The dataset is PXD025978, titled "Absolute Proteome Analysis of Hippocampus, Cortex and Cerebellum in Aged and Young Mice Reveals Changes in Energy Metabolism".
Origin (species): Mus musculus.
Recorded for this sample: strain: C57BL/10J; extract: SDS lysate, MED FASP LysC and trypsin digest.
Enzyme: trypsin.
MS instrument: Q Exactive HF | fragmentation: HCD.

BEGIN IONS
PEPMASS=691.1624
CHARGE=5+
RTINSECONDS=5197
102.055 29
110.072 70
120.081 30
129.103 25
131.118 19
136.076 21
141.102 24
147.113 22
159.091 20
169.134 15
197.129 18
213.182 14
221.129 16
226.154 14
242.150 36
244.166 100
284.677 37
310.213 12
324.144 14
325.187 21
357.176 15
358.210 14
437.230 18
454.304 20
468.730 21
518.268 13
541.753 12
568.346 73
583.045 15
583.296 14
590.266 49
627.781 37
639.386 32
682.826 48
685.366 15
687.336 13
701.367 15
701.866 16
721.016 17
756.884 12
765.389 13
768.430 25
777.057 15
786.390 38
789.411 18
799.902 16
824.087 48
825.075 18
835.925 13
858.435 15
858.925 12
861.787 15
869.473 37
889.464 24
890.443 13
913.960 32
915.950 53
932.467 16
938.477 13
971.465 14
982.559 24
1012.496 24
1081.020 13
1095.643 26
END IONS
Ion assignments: E immonium (102.055); H immonium (110.072); F immonium (120.081); y1-18 (129.103); Y immonium (136.076); y1 (147.113); W immonium (159.091); internal-PV-28 (169.134); internal-PV (197.129); y2-18 (226.154); y2 (244.166); y5(2+) (284.677); internal-PVL (310.213); internal-WH (324.144); internal-PLN (325.187); y3 (358.210); b3 (437.230); b8-18(2+) (541.753); y5 (568.346); y6 (639.386); b17(3+) (721.016); y7 (768.430); b19(3+) (786.390); b20(3+) (824.087); b21(3+) (861.787); y8 (869.473); b23(3+) (938.477); y9 (982.559); b16(2+) (1012.496); b17(2+) (1081.020); y10 (1095.643)
Possible sequences: {"IWHHTFYN[Deamidated]ELRVAPEEHPVLLTEAPLNPK": 0.70}
Observed mass: 3450.776 Da